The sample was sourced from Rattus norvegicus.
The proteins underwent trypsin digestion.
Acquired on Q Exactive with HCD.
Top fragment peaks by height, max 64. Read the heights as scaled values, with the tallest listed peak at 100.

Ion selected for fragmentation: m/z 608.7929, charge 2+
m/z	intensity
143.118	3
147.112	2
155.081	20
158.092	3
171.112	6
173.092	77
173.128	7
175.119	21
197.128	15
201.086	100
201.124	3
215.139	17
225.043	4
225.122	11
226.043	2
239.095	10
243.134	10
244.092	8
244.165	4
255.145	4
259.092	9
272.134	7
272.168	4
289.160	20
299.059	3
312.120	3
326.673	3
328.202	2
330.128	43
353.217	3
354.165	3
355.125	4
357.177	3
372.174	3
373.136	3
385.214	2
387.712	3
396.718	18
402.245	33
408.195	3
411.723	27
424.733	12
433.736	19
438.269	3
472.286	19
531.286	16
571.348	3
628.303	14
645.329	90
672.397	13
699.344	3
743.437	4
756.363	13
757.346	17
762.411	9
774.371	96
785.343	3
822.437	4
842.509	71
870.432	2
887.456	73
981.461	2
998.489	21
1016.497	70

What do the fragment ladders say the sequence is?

Neutral mass 1215.571 Da (precursor m/z 608.7929, 2+).

We read the y series from the C-terminus, starting from water plus a proton (19.018):
y1 175.119: +156.101 = R
y2 289.160: +114.041 = N
y3 402.245: +113.085 = L/I
y4 531.286: +129.041 = E
y5 645.329: +114.043 = N
y6 774.371: +129.042 = E
y7 887.456: +113.085 = L/I
y8 1016.497: +129.041 = E
What is left from the last y ion to MH+: 200.08 = possibly A + E, or C + P

The b-ion series, read from the N-terminus, with a start of 1.007 (one proton):
b2 201.086: +200.079 = possibly A + E, or C + P
b3 330.128: +129.042 = E

These singly charged ions give only part of the sequence: [200.079]ELENELNR. Each L may be isoleucine.

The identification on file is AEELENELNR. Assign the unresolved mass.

200.079: AE, 200.080 by calculation
Its calculated mass is 1215.573 Da, and the precursor gives 1215.571.

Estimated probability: 99%
Matched peaks: 158.092 y(1)-17; 173.092 a(2); 175.119 y(1); 201.086 b(2); 215.139 EL-28 internal; 225.122 EL-18 internal; 243.134 EL internal; 244.092 EN internal; 259.092 EE internal; 272.134 y(2)-17; 289.160 y(2); 312.120 b(3)-18; 330.128 b(3); 354.165 EEL-18 internal; 355.125 ENE-18 internal; 357.177 LEN internal; 372.174 EEL internal; 373.136 ENE internal; 385.214 y(3)-17; 402.245 y(3); 531.286 y(4); 628.303 y(5)-17; 645.329 y(5); 756.363 y(6)-18; 757.346 y(6)-17; 774.371 y(6); 870.432 y(7)-17; 887.456 y(7); 998.489 y(8)-18; 1016.497 y(8)